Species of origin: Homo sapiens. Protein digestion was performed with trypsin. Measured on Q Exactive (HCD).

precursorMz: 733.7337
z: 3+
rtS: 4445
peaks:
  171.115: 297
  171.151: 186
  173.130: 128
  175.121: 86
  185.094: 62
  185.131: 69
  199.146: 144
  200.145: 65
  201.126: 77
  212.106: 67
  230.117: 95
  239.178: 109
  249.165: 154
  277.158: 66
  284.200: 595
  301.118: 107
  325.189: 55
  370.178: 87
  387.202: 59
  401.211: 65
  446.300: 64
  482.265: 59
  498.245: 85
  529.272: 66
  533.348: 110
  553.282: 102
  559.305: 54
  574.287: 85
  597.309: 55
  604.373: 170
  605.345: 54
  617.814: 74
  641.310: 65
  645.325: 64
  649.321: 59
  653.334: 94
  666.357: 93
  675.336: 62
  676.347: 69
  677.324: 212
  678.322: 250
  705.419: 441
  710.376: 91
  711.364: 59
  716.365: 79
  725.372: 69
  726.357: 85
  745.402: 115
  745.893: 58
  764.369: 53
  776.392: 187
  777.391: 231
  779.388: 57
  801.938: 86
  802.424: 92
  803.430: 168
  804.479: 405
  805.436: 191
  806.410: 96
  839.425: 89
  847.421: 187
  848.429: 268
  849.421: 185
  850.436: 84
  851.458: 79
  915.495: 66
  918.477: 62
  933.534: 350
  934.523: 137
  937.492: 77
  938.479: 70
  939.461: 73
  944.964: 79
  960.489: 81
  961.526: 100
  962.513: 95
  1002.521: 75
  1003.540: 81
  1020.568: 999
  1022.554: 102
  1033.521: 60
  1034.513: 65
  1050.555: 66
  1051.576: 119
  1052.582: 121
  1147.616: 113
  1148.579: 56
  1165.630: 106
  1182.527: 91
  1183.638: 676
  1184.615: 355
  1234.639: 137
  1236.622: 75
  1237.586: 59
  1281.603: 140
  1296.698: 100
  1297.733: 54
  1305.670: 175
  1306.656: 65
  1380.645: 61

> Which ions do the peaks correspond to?
  175.121 y1
  185.094 b2
  370.178 b4
  498.245 b5
  553.282 y4
  574.287 y10++
  597.309 b6
  617.814 y11++
  649.321 y5-NH3
  653.334 y12++
  666.357 y5
  710.376 b7
  745.402 y14++
  801.938 y15++
  803.430 y6
  851.458 y16++
  915.495 y17++
  962.513 b19++
  1003.540 y8
  1052.582 b11
  1147.616 y10
  1234.639 y11
  1305.670 y12

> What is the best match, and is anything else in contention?
SPNAQVLALASGSSIHLYNTR
Match probability: 99%

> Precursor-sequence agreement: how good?
Using the theoretical m/z of 733.7221, one obtains an error of +15.9 ppm.

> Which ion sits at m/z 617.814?
The annotation at m/z 617.814 is y11++, which stands for the last 11 residues (SGSSIHLYNTR), charge 2+.

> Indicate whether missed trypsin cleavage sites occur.
Missed cleavages: none.

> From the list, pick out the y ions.
y1, y4, y5, y6, y8, y10, y11, y12, y14, y15, y16 and y17.